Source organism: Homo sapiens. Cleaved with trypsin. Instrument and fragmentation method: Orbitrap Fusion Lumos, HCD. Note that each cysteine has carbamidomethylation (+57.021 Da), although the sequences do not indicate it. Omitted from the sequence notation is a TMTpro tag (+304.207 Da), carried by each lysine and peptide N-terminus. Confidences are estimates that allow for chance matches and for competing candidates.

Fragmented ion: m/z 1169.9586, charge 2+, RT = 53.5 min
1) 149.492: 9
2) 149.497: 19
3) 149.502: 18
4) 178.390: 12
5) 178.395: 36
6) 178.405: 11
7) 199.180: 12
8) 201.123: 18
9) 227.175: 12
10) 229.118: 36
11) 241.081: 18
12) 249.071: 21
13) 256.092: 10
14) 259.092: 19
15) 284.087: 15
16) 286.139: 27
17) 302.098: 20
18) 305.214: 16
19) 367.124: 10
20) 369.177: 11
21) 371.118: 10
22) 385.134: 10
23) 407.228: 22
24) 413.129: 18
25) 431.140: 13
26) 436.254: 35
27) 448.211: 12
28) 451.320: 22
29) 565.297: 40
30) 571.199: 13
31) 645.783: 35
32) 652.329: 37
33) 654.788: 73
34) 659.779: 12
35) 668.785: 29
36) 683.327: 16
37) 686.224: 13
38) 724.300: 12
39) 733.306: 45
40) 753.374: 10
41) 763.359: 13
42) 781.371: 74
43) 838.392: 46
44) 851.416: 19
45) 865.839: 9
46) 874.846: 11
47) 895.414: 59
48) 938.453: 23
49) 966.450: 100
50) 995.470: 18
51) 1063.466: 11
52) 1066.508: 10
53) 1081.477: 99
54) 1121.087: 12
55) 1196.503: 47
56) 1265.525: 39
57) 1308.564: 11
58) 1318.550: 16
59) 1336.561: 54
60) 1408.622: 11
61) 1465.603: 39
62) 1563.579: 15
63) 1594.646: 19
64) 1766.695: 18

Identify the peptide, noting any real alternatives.
MESEGGADDS[Phospho]AEEGDLLDD
Estimated confidence: 0.99

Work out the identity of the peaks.
199.18 [int. LL-CO], 201.12 [int. DL-CO], 227.18 [int. LL], 229.12 [int. DL], 241.08 [int. EE-H2O], 249.07 [y2+], 259.09 [int. EE], 286.14 [int. GDL], 302.10 [int. ADD], 305.21 [intact tag], 431.14 [int. EEGD], 436.25 [b1+], 565.30 [b2+], 652.33 [b3+], 753.37 [a4+], 763.36 [b4-H2O+], 781.37 [b4+], 838.39 [b5+], 895.41 [b6+], 938.45 [a7+], 966.45 [b7+], 1063.47 [b8-H2O+], 1081.48 [b8+], 1196.50 [b9+], 1265.53 [b10-H3PO4+], 1336.56 [b11-H3PO4+], 1465.60 [b12-H3PO4+], 1563.58 [b12+], 1594.65 [b13-H3PO4+], 1766.70 [b15-H3PO4+]

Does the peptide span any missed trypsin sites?
No missed sites.

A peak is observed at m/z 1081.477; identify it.
The peak at m/z 1081.477 belongs to b8+, i.e. the first 8 residues (MESEGGAD), charge 1+.

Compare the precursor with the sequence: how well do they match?
The calculated m/z equals 1169.9575; accordingly, the error equals +1.0 ppm.